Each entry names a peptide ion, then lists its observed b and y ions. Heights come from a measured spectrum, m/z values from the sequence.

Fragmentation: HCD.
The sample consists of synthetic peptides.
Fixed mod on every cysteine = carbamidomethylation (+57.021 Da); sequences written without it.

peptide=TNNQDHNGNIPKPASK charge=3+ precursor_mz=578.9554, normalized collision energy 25
<peaks>
    216.0979 | 24 = b2
    314.1949 | 30 = y6++
    330.1408 | 3 = b3
    370.7369 | 5 = y7++
    402.2347 | 18 = y4
    456.2691 | 4 = y9++
    498.1999 | 43 = b9++
    554.7419 | 31 = b10++
    581.8200 | 16 = y11++
    627.3824 | 100 = y6
    639.3335 | 22 = y12++
    703.3628 | 16 = y13++
    740.4665 | 3 = y7
    751.3608 | 4 = b14++
    760.3842 | 89 = y14++
    794.8768 | 4 = b15++
    817.4057 | 11 = y15++
    995.3926 | 25 = b9
    1108.4767 | 17 = b10
</peaks>

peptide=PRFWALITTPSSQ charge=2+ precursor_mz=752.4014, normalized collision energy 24
<peaks>
    147.0764 | 28 = y1
    234.1084 | 9 = y2
    418.1932 | 100 = y4
    519.2409 | 15 = y5
    620.2886 | 9 = y6
    635.8508 | 3 = b11++
    658.3460 | 2 = b5
    733.3727 | 6 = y7
    771.4301 | 12 = b6
    884.5141 | 22 = b7
    985.5618 | 14 = b8
    1086.6095 | 71 = b9
    1270.6942 | 6 = b11
    1357.7263 | 9 = b12
</peaks>

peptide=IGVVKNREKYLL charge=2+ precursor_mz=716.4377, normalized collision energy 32
<peaks>
    171.1128 | 15 = b2
    245.1860 | 11 = y2
    270.1812 | 49 = b3
    369.2496 | 7 = b4
    512.8167 | 32 = b9++
    581.8508 | 17 = y9++
    594.3484 | 88 = b10++
    650.8904 | 100 = b11++
    659.8957 | 46 = y11++
    896.5312 | 7 = b8
    935.5309 | 26 = y7
    1024.6262 | 23 = b9
    1063.6259 | 37 = y8
    1162.6942 | 24 = y9
    1187.6896 | 11 = b10
</peaks>

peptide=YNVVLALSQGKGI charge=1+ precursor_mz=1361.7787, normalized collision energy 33
<peaks>
    278.1135 | 81 = b2
    317.2183 | 19 = y3
    374.2398 | 25 = y4
    377.1819 | 100 = b3
    476.2504 | 41 = b4
    502.2984 | 17 = y5
    589.3304 | 72 = y6
    660.3715 | 55 = b6
    702.4145 | 31 = y7
    773.4556 | 38 = b7
    860.4876 | 7 = b8
    886.5356 | 17 = y9
    985.6041 | 7 = y10
    1230.6841 | 11 = b12
</peaks>

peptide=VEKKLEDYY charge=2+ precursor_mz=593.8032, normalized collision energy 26
<peaks>
    182.0812 | 95 = y1
    229.1183 | 69 = b2
    345.1445 | 60 = y2
    357.2133 | 3 = b3
    364.2211 | 1 = b6++
    421.7346 | 22 = b7++
    460.1714 | 5 = y3
    479.7477 | 44 = y7++
    485.3082 | 9 = b4
    503.2662 | 95 = b8++
    544.2689 | 43 = y8++
    589.2141 | 4 = y4
    598.3923 | 19 = b5
    702.2981 | 4 = y5
    727.4349 | 29 = b6
    830.3931 | 33 = y6
    842.4618 | 63 = b7
    958.4880 | 100 = y7
    1005.5251 | 60 = b8
    1087.5306 | 30 = y8
</peaks>

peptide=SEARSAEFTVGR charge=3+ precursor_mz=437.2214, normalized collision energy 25
<peaks>
    166.1080 | 2 = y3++
    175.1190 | 4 = y1
    216.6319 | 7 = y4++
    217.0819 | 20 = b2
    232.1404 | 23 = y2
    288.1190 | 1 = b3
    290.1661 | 8 = y5++
    301.6483 | 3 = b6++
    331.2088 | 43 = y3
    366.1696 | 7 = b7++
    432.2565 | 65 = y4
    439.7038 | 2 = b8++
    444.2201 | 3 = b4
    490.2276 | 4 = b9++
    511.7725 | 4 = y9++
    531.2521 | 2 = b5
    547.2911 | 100 = y10++
    579.3250 | 37 = y5
    602.2892 | 17 = b6
    611.8124 | 14 = y11++
    708.3675 | 6 = y6
    731.3318 | 57 = b7
    866.4366 | 1 = y8
    878.4003 | 15 = b8
    979.4479 | 3 = b9
</peaks>

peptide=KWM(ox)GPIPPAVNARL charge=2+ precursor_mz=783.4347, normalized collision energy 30
<peaks>
    315.1815 | 6 = b2
    359.2401 | 5 = y3
    419.2507 | 12 = y8++
    462.2169 | 8 = b3
    473.2831 | 3 = y4
    519.2384 | 5 = b4
    552.8298 | 3 = y11++
    572.3515 | 3 = y5
    626.3475 | 3 = y12++
    717.8874 | 5 = b13++
    719.3872 | 8 = y13++
    729.3752 | 20 = b6
    740.4413 | 11 = y7
    837.4941 | 100 = y8
    1047.6310 | 21 = y10
    1093.5863 | 3 = b10
    1104.6523 | 41 = y11
    1251.6877 | 13 = y12
    1437.7671 | 3 = y13
</peaks>

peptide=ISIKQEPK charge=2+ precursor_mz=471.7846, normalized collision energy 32
<peaks>
    147.1128 | 13 = y1
    201.1234 | 27 = b2
    244.1656 | 76 = y2
    315.1845 | 10 = y5++
    371.7265 | 26 = y6++
    373.2082 | 6 = y3
    415.2425 | 100 = y7++
    442.3024 | 2 = b4
    501.2667 | 27 = y4
    570.3610 | 5 = b5
    629.3617 | 69 = y5
    699.4036 | 25 = b6
    742.4457 | 44 = y6
    829.4778 | 80 = y7
</peaks>

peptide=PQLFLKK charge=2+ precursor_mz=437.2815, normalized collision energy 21
<peaks>
    147.1128 | 69 = y1
    226.1186 | 100 = b2
    275.2078 | 13 = y2
    339.2027 | 29 = b3
    364.2287 | 3 = b6++
    388.2918 | 7 = y3
    388.7551 | 9 = y6++
    486.2711 | 22 = b4
    535.3602 | 21 = y4
    599.3552 | 24 = b5
    648.4443 | 69 = y5
    727.4501 | 21 = b6
    776.5029 | 27 = y6
</peaks>